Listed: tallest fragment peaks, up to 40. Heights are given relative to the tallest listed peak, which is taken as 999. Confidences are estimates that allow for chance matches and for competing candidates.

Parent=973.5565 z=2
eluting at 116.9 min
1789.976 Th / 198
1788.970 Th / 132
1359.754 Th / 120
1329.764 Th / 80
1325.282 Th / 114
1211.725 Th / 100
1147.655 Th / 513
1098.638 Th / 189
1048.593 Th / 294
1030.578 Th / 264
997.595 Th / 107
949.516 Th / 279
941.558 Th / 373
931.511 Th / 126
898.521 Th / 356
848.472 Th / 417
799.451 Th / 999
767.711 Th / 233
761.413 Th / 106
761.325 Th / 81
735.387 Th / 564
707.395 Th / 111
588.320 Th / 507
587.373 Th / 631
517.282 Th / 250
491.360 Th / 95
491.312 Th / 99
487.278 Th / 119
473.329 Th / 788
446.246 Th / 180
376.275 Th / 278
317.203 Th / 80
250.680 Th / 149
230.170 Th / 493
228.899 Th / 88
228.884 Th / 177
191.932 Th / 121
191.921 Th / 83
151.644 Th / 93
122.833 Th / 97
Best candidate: [+229.1629]-SEAAFITVVPDNPK[+229.1629]
Posterior probability: 0.99
Other possibilities: none
Elemental formula: C83[13C]8H146N18[15N]2O26 | Error: +3.0 ppm | Bond coverage: 12 of 13 | Observed mass: 1945.098 Da | Residues the ladder does not order: P10-D11
Labelled peaks: tag ion at 230.170, b1 at 317.203, y1 at 376.275, b2 at 446.246, y2 at 473.329, b3 at 517.282, y3 at 587.373, b4 at 588.320, a5 at 707.395, b5 at 735.387, y5 at 799.451, b6 at 848.472, y6 at 898.521, b7-H2O at 931.511, b7 at 949.516, y7 at 997.595, b8-H2O at 1030.578, b8 at 1048.593, y8 at 1098.638, b9 at 1147.655, y9 at 1211.725, b11 at 1359.754

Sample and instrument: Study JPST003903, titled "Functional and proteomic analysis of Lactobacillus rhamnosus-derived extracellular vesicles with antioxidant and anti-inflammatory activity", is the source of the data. The sample was sourced from Lacticaseibacillus rhamnosus. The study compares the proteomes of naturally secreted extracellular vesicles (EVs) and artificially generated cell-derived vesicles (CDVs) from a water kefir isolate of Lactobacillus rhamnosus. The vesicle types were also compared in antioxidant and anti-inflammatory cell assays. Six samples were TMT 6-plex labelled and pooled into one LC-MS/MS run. Conditions of this sample: strain: BS-Pro-8 (KCTC 15876BP); material: bacterial vesicles (extracellular vesicles and cell-derived vesicles, pooled); method: TMT 6-plex, nano-LC C18, Orbitrap Exploris 480; tmt channels: extracellular vesicles and cell-derived vesicles. Peptides were generated by digestion with trypsin. Fragment ions were generated by HCD.